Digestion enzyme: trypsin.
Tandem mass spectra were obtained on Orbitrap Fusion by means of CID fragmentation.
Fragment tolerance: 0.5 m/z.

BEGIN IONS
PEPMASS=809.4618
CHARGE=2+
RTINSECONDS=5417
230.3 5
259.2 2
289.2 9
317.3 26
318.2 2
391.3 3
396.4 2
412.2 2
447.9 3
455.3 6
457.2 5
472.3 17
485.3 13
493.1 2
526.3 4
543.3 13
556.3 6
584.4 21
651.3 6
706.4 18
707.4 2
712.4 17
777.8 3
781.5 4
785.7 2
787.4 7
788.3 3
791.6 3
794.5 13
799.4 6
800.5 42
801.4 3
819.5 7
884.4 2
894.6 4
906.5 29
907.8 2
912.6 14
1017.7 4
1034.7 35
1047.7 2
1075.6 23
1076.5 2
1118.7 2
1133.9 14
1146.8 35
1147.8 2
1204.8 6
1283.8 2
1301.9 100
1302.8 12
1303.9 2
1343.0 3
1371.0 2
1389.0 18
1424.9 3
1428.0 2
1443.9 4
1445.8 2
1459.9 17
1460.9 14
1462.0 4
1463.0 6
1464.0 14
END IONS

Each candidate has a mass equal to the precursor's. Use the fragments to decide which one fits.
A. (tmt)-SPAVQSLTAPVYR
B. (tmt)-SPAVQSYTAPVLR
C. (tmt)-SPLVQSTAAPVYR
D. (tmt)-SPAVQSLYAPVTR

Candidate D. The number of matched b and y ions is 15 for A, 13 for B, 6 for C and 20 for D.

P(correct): 99%
Peak identities:
ion	m/z
y12	1301.9
prec-H2O²⁺	800.5
b9	1146.8
y9	1034.7
y8	906.5
b1	317.3
b8	1075.6
b4	584.4
y6	706.4
b5	712.4
y4	472.3
b7	912.6
y10	1133.9
y5	543.3
b3	485.3
y12 iso1	1302.8
a1	289.2
y7	819.5
y4-NH3	455.3
y12²⁺	651.3
b6	799.4
y11	1204.8
b6-H2O	781.5
b12	1443.9
b7-H2O	894.6
y5-NH3	526.3
b9 iso1	1147.8
y2-NH3	259.2
b8 iso1	1076.5
y6 iso1	707.4
b2-H2O	396.4
a8	1047.7
a9	1118.7
y12-H2O	1283.8